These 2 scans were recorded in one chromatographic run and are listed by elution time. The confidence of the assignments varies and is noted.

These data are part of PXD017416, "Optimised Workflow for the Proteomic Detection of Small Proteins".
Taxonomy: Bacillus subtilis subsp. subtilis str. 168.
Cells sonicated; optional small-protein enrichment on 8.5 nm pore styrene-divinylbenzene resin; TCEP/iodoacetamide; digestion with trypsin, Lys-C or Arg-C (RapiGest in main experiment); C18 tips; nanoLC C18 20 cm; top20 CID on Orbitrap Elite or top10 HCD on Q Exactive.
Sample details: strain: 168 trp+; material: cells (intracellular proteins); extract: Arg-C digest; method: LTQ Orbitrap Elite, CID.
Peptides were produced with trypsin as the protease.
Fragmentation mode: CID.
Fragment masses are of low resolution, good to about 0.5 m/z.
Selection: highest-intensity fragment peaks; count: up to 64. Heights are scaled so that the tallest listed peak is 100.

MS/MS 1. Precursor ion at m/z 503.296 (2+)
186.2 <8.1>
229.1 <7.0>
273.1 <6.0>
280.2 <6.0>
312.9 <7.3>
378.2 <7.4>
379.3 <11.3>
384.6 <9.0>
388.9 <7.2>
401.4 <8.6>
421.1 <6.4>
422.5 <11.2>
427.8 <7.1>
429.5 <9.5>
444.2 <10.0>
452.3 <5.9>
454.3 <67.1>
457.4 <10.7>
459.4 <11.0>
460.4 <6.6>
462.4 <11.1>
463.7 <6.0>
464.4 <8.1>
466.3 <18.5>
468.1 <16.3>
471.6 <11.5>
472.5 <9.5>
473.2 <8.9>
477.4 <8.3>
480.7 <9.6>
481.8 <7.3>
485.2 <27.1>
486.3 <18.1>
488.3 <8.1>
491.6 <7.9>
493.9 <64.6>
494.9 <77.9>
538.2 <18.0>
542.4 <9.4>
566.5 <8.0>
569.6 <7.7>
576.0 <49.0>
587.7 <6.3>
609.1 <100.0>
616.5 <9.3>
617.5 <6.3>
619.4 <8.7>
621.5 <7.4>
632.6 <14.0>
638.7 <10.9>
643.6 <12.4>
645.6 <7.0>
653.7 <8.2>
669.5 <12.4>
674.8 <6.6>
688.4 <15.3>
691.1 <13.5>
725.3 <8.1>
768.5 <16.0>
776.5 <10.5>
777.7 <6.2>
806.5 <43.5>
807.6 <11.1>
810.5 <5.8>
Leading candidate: none found

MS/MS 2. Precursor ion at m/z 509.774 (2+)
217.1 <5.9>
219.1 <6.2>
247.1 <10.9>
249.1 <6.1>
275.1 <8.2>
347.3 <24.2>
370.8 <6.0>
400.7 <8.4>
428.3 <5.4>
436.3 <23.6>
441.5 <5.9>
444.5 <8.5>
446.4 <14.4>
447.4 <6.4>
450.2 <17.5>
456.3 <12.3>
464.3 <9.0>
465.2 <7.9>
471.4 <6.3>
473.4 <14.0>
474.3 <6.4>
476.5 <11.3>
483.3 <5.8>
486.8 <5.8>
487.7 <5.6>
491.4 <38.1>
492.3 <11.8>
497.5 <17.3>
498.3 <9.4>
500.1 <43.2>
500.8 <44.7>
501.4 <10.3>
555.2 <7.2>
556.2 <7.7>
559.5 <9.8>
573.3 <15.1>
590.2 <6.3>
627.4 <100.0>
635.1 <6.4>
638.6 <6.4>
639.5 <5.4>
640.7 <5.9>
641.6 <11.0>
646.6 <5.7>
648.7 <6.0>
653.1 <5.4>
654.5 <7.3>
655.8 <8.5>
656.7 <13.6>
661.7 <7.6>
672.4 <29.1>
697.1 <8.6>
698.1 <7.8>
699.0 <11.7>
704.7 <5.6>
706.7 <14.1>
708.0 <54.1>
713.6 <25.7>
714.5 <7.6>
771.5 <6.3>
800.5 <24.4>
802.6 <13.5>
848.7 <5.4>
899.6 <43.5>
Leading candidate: no confident match